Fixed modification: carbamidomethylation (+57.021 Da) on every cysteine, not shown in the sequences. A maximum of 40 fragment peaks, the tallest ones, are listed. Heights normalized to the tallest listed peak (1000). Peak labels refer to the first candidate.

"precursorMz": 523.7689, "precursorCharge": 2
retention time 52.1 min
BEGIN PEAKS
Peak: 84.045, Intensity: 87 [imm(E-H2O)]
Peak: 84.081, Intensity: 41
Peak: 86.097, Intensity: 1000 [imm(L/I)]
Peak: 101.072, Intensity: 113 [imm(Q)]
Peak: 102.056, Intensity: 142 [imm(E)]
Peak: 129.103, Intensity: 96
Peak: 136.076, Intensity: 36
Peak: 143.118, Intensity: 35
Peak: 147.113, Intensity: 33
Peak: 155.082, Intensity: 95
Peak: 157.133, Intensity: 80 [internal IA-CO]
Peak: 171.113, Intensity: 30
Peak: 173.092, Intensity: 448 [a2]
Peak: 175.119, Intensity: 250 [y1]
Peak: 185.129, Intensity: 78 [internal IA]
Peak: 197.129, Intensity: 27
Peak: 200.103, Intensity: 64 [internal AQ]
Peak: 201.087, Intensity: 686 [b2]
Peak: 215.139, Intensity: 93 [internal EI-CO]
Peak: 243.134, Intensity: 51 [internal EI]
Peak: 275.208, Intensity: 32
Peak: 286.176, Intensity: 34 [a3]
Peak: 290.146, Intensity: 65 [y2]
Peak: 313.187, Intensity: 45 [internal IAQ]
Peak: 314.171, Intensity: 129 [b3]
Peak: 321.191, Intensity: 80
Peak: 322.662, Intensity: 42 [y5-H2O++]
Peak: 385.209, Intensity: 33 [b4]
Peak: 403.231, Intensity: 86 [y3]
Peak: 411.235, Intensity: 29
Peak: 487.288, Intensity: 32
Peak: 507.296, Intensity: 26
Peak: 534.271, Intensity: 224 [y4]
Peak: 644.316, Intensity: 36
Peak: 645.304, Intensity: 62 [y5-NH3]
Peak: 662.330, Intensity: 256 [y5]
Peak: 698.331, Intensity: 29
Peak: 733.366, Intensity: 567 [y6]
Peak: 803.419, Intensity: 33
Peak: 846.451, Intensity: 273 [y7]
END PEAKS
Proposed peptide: AEIAQMLDR (prob. 99%)
Modifications: none
Calculated monoisotopic mass: 1045.5226 Da
Bond coverage: 7 of 8
Protein match: Citramalate synthase (Pden_4062, A1B9D4)
Species: Paracoccus denitrificans
Precursor neutral mass: 1045.523 Da
Order not shown by the fragments: A1-E2

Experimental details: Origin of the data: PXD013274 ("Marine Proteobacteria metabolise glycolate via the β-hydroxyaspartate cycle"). The sample comes from Paracoccus denitrificans PD1222. The study asks how marine Proteobacteria assimilate glyoxylate derived from glycolate, and proposes the β-hydroxyaspartate cycle. The proteome of Paracoccus denitrificans grown on glycolate was compared with growth on succinate, with four replicate cultures per carbon source. The protein sample was treated with trypsin for digestion. Measured on Q Exactive.